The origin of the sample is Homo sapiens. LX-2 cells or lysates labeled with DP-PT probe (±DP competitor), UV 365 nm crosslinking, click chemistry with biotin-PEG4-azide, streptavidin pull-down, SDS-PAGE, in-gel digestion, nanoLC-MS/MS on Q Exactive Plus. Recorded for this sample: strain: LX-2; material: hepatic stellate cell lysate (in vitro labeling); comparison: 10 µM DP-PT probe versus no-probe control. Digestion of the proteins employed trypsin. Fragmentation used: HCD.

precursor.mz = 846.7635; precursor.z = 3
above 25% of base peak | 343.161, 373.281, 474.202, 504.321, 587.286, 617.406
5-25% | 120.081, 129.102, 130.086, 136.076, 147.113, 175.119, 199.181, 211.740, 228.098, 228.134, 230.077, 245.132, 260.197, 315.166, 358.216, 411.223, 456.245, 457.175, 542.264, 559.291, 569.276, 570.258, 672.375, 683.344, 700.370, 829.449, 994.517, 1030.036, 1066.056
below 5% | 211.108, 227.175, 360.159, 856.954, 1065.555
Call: SSAYAAFQYRPPSTW(diox)LTAYVVK (outside chance)
Neutral mass: 2537.269 Da
Explained peaks:
m/z 120.081: imm(F)
m/z 129.102: y1-H2O
m/z 130.086: y1-NH3
m/z 136.076: imm(Y)
m/z 147.113: y1
m/z 228.098: b3-H2O
m/z 856.954: y14 2+
m/z 994.517: y16 2+
m/z 1030.036: y17 2+
m/z 1065.555: y18 2+
m/z 1066.056: y18 2+ 13C